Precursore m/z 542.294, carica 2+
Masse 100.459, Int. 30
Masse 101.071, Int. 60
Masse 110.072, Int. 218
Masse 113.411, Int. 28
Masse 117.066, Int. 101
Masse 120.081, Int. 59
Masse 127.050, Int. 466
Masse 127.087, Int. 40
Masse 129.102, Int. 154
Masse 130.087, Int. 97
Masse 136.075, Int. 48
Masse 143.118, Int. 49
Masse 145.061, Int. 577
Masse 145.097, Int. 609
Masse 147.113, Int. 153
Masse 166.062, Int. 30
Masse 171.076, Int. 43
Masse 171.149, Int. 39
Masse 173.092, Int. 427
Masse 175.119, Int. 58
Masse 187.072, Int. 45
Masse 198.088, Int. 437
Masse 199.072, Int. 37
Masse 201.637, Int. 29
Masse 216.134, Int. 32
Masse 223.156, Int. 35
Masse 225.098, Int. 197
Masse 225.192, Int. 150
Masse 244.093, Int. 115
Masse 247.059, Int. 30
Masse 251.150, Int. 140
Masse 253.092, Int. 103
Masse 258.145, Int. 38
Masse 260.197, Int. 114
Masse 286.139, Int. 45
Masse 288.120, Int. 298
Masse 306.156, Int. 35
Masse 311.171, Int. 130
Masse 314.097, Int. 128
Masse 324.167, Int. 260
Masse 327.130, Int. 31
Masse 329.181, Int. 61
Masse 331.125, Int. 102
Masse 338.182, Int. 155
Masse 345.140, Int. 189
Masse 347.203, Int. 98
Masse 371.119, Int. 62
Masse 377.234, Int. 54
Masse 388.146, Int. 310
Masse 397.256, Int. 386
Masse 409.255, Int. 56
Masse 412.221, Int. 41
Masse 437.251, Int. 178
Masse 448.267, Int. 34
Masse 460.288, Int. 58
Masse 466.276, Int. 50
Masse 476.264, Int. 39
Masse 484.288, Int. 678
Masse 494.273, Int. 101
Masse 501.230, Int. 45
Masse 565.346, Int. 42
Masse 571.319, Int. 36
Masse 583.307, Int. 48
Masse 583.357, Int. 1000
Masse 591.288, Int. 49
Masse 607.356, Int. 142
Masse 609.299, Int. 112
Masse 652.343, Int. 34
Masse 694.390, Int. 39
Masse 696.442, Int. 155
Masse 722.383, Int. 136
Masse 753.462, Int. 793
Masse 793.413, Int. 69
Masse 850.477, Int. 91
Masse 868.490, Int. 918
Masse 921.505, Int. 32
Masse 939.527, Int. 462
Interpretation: (carb)-TADGIVSHLK (90%)
Modifications: carbamylation on the N-terminus
Chemical formula: C46H78N14O16
Calculated mass: 1082.5720 Da
Backbone bonds with an ion: 9 of 9
Observed mass: 1082.573 Da
Identified fragments: y1 at 147.113 | y2 at 260.197 | y3 at 397.256 | y4 at 484.288 | y5 at 583.357 | y6 at 696.442 | y7 at 753.462 | y7 2+ at 377.234 | y8 at 868.490 | y9 at 939.527 | b1 at 145.061 | b3 at 331.125 | b4 at 388.146 | b5 at 501.230 | y1-H2O at 129.102 | y1-NH3 at 130.087 | y4-H2O at 466.276 | y5-H2O at 565.346 | y8-H2O at 850.477 | b2-H2O at 198.088 | a1 at 117.066 | int(AD) at 187.072 | int(HL-CO) at 223.156 | int(SH) at 225.098 | int(ADG) at 244.093 | int(HL) at 251.150 | int(DGI) at 286.139 | int(VSH-H2O) at 306.156 | int(VSH) at 324.167 | int(SHL) at 338.182 | int(IVSH) at 437.251 | imm(H) at 110.072

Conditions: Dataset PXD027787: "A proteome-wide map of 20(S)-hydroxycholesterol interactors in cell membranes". In terms of species, the sample is from Mus musculus. A biotinylated, photoreactive chemoproteomics probe mimicking the osteogenic oxysterol 20(S)-hydroxycholesterol was used to map its protein interactors in membranes of living mouse fibroblasts. Probe pulldowns with competition by 20(S)-hydroxycholesterol and related sterols were quantified by TMT multiplexing or label-free analysis. Conditions of this sample: strain: NIH3T3; material: cell lysate; extract: biotinylated 20(S)-hydroxycholesterol probe pulldown. Digested with trypsin. The data were collected using HCD fragmentation.